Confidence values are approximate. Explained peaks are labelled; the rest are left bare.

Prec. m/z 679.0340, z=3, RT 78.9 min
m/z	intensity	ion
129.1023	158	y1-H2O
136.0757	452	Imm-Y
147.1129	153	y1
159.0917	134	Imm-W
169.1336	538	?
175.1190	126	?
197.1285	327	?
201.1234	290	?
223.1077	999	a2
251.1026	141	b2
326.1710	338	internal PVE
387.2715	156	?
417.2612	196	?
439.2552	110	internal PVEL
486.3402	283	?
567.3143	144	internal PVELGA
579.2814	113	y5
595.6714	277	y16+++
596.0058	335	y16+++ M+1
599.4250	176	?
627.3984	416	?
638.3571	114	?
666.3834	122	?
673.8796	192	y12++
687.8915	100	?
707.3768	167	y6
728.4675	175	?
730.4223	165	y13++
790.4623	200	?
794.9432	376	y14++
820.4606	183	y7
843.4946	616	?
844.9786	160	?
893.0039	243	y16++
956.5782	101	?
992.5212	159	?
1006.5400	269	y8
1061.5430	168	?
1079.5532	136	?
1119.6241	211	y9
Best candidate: SYPVELGAVLWLKTEAMK - 99%
PTMs: none; Formula: C95H151N21O26S; Error: -2.9 ppm; Explained intensity: 53%; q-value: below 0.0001; Protein match: Periplasmic component of nickel/cobalt ECF transporter, NikK (SMUL_1631, A0AA86AMC1); Protein's organism: Sulfurospirillum multivorans; Neutral mass: 2034.080 Da; Residues whose order the peaks leave open: S1-Y2, P3-V4, G7-V9, T14-M17

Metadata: Species listed for the study: Sulfurospirillum multivorans and Sulfurospirillum cavolei NBRC 109482. Sample details: material: cells; extract: crude extract, short SDS gel cleanup. The proteins had been digested by trypsin. Recorded with HCD fragmentation (instrument: Orbitrap Fusion).